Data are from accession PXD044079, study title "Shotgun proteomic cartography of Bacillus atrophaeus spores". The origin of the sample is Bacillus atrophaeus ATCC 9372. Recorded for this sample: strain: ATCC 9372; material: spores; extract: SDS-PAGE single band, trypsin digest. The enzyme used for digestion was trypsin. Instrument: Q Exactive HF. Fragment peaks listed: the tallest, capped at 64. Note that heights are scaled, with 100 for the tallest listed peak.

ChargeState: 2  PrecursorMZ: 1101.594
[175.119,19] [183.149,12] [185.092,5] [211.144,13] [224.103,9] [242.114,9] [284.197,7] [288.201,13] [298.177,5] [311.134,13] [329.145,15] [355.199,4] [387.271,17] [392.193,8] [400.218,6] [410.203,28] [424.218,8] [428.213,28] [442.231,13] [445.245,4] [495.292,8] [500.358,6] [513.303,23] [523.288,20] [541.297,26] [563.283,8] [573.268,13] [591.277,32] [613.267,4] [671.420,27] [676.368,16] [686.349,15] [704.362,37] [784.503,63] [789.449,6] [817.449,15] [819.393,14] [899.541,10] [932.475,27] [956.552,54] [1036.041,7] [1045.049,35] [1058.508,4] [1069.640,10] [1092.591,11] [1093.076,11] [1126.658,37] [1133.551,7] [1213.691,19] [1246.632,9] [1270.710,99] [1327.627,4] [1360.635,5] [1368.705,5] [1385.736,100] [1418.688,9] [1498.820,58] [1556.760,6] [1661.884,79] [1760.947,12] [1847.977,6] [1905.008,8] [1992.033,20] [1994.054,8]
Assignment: IPSGSVYIDGSGIGDIGNIVLR
Posterior probability: 0.99
Theoretical neutral mass: 2201.1692 Da
Explained intensity: 88%
Protein: Ribonuclease J (rnj, A0ABM5LVU7)
Observed mass: 2201.173 Da
Assigned peaks:
| m/z | ion |
|---|---|
| 175.119 | y1+ |
| 183.149 | a2+ |
| 185.092 | internal PS |
| 211.144 | b2+ |
| 224.103 | internal PSG-H2O |
| 242.114 | internal PSG |
| 288.201 | y2+ |
| 298.177 | b3+ |
| 329.145 | internal PSGS |
| 355.199 | b4+ |
| 387.271 | y3+ |
| 424.218 | b5-H2O+ |
| 428.213 | internal PSGSV |
| 442.231 | b5+ |
| 500.358 | y4+ |
| 513.303 | a6+ |
| 523.288 | b6-H2O+ |
| 541.297 | b6+ |
| 591.277 | internal PSGSVY |
| 671.420 | y6+ |
| 676.368 | a7+ |
| 686.349 | b7-H2O+ |
| 704.362 | b7+ |
| 784.503 | y7+ |
| 789.449 | a8+ |
| 817.449 | b8+ |
| 932.475 | b9+ |
| 956.552 | y9+ |
| 1036.041 | y21-H2O++ |
| 1045.049 | y21++ |
| 1058.508 | b11-H2O+ |
| 1069.640 | y10+ |
| 1092.591 | p-H2O++ |
| 1093.076 | p-NH3++ |
| 1126.658 | y11+ |
| 1133.551 | b12+ |
| 1213.691 | y12+ |
| 1246.632 | b13+ |
| 1270.710 | y13+ |
| 1368.705 | y14-NH3+ |
| 1385.736 | y14+ |
| 1418.688 | b15+ |
| 1498.820 | y15+ |
| 1661.884 | y16+ |
| 1760.947 | y17+ |
| 1847.977 | y18+ |
| 1905.008 | y19+ |
| 1992.033 | y20+ |